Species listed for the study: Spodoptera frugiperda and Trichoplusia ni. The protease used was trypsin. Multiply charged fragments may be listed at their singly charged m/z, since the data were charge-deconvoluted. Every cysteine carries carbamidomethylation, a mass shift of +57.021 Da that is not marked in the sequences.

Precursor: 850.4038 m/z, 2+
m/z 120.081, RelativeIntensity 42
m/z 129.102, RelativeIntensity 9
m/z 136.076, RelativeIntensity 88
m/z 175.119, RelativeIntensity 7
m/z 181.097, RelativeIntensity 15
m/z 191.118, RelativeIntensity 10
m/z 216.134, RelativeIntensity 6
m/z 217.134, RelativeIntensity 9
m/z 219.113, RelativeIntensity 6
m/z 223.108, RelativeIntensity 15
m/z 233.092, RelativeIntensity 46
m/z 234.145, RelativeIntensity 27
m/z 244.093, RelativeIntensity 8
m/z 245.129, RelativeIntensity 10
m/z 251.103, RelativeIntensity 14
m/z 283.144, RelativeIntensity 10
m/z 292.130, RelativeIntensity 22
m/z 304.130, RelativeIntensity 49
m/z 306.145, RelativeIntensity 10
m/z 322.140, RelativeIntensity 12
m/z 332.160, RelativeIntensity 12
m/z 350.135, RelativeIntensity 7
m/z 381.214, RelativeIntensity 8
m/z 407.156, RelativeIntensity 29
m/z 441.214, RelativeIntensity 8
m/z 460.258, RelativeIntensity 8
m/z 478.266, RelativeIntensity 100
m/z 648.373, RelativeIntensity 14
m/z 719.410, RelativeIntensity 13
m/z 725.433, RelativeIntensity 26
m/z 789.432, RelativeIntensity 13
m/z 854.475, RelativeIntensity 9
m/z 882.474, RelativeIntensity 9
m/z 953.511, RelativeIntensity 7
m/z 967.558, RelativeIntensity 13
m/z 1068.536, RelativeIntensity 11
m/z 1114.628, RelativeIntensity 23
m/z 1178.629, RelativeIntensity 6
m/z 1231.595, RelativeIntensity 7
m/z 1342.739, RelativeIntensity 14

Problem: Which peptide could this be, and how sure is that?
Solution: {"YSAFYDAYAGLPFSK": "almost certain"}

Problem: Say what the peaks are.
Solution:
- 478.266: y4
- 136.076: immonium Y
- 304.130: b3-H2O
- 233.092: b2-H2O
- 120.081: immonium F
- 234.145: y2
- 292.130: YAG internal
- 223.108: a2
- 648.373: y6
- 251.103: b2
- 719.410: y7
- 322.140: b3
- 332.160: PFS internal
- 1068.536: y10
- 191.118: AF-CO internal
- 306.145: SAF internal
- 245.129: PF internal
- 882.474: y8
- 129.102: y1-H2O
- 217.134: PF-CO internal
- 460.258: y4-H2O
- 381.214: y3
- 1231.595: y11
- 953.511: y9
- 350.135: YDA internal
- 216.134: y2-H2O
- 219.113: AF internal

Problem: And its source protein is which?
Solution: Exocyst complex component 7 (LOC118263296, A0A2H1X227, Spodoptera frugiperda), residues 643 to 657.

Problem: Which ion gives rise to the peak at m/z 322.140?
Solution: m/z 322.140, ion b3, the first 3 residues (YSA), charge 1+.

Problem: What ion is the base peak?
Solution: Ion y4 is the peak at m/z 478.266: the last 4 residues (PFSK), charge 1+.